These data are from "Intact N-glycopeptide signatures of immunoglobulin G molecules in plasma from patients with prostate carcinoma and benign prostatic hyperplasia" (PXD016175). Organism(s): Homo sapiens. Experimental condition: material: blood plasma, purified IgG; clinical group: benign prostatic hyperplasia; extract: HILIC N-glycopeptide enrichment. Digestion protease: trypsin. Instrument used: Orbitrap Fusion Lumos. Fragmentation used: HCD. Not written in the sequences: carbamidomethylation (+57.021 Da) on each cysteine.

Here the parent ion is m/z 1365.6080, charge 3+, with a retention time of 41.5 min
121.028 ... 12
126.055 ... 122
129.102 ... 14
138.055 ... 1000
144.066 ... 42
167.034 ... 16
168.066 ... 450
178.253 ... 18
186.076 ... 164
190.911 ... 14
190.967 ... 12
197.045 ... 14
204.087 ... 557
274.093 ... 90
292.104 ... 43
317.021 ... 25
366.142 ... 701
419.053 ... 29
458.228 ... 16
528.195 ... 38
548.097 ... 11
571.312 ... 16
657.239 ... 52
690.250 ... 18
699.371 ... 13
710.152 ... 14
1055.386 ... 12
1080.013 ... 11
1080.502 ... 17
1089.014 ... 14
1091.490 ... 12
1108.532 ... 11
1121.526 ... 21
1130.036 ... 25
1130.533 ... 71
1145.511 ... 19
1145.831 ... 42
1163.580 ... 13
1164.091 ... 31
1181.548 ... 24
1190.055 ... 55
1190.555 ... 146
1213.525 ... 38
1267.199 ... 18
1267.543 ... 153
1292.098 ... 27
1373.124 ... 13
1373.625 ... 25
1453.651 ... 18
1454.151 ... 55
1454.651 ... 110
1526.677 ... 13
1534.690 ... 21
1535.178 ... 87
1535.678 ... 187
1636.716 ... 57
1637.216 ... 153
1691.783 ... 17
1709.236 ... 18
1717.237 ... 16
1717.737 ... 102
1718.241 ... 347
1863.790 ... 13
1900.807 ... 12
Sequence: unassigned
Observed mass: 4093.802 Da